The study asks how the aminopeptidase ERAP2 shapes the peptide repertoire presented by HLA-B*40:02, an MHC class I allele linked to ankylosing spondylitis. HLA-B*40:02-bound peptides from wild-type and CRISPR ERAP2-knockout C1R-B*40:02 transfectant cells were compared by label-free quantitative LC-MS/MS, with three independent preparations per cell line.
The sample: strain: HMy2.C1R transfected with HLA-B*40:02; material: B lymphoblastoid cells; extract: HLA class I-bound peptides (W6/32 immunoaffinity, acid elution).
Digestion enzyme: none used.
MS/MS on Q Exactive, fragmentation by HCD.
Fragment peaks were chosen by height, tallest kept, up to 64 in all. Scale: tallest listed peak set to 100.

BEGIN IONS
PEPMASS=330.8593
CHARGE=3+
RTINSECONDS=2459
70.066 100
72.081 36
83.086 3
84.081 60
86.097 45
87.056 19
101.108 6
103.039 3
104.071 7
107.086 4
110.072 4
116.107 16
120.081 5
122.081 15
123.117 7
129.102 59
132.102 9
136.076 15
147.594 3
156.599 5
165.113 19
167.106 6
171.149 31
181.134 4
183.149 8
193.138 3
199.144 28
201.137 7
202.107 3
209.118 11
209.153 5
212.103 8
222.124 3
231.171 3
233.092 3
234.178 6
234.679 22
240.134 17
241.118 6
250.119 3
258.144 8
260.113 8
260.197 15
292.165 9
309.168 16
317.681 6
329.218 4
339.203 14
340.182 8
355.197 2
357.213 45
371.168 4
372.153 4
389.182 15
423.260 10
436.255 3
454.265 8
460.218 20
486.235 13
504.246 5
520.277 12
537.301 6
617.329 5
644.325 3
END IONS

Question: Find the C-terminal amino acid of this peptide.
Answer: Residue: leucine or isoleucine (L/I).

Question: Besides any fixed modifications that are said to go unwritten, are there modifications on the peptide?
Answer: No reportable modification.

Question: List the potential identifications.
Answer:
* KEVPNYKL 0.99

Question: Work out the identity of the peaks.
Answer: 70.066 immonium P; 84.081 immonium K-NH3; 86.097 immonium L/I; 357.213 b3; 72.081 immonium V; 87.056 immonium N; 240.134 b2-H2O; 309.168 y5-NH3(2+); 136.076 immonium Y; 260.197 y2; 339.203 b3-H2O; 520.277 y4-NH3; 423.260 y3; 292.165 YK internal; 132.102 y1; 340.182 b3-NH3; 258.144 b2; 212.103 PN internal; 454.265 b4; 101.108 a1; 317.681 y5(2+); 241.118 b2-NH3; 537.301 y4; 617.329 y5-NH3; 329.218 a3; 436.255 b4-H2O